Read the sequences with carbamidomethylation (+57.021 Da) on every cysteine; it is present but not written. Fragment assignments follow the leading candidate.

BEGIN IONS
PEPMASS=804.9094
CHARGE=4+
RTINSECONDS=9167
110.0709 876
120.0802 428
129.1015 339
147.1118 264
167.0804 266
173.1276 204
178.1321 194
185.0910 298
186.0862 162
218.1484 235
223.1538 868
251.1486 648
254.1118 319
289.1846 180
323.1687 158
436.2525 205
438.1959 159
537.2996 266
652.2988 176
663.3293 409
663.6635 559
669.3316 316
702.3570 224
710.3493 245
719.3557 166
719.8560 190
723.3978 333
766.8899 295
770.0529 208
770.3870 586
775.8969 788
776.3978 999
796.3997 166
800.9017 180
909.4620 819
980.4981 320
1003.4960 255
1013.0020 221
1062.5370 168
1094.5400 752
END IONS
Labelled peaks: 147.1118: y1, 218.1484: y2, 289.1846: y3, 436.2525: y4, 537.2996: y5, 723.3978: y7, 909.4620: y9, 980.4981: y10, 1094.5400: y11, 251.1486: b2, 652.2988: b6, 719.3557: b13++, 775.8969: b14++, 770.0529: b22+++, 129.1015: y1-H2O, 710.3493: b13-H2O++, 766.8899: b14-H2O++, 1003.4960: b19-H2O++, 223.1538: a2, 167.0804: int PS-H2O, 185.0910: int PS, 186.0862: int GQ, 323.1687: int PPQ, 110.0709: immonium H, 120.0802: immonium F, 719.8560: b13++ isotope, 776.3978: b14++ isotope
Ranked matches:
  HIGQSEKPPQFSTIPSSTTVNAGESVTFAAK, 90%
PTMs: none; Chemical formula: C141H222N38O48; Theoretical neutral mass: 3215.6099 Da; Share of listed intensity explained: 74%; From protein: Prion-like-, putative (Bma-ketn-1, A0A4E9FQM8); Residues whose order the peaks leave open: H1-I2, G3-E6, K7-T13, P15-V20, G23-E24, S25-V26

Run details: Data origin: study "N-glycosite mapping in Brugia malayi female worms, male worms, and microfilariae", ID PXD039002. The sample material stems from Brugia malayi. Experimental condition: material: whole worms; time: adult male; treatment: PNGase F deglycosylation in 18O water; extract: total tryptic peptides (no enrichment). Digestion of the proteins employed trypsin. The instrument used was Q Exactive.